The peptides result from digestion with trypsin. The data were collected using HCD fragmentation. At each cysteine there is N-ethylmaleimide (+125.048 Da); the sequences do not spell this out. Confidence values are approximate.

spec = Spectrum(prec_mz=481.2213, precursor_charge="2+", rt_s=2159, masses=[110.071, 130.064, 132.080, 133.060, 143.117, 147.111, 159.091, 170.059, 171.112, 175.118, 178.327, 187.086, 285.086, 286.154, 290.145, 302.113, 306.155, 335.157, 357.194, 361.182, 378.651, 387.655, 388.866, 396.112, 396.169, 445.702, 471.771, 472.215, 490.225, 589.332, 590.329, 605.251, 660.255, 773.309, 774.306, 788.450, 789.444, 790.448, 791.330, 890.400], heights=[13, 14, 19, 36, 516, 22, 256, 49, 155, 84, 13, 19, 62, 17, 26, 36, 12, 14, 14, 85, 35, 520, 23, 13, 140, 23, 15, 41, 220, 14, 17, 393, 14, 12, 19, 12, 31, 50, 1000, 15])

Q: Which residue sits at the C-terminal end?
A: Arginine (R)

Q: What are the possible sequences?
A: AVWDEADR
Confidence: very high

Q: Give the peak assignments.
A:
ion	m/z
y1	175.118
y2	290.145
y3	361.182
y4	490.225
y5	605.251
y6	791.330
y6 2+	396.169
y7	890.400
y7 2+	445.702
b2	171.112
b3	357.194
b4	472.215
y6-NH3	774.306
y6-NH3 2+	387.655
a2	143.117
internal VW	286.154
internal WD	302.113
immonium W	159.091

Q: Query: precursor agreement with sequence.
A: The computed m/z is 481.2223; the error is therefore -2.1 ppm.

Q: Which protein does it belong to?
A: Fatty acid synthase subunit alpha (FAS1, A0A2Z6EZ44, Rhodotorula toruloides), residues 521 to 528 (not unique: other genes encoding it, 2).

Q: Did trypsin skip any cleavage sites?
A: No missed cleavages.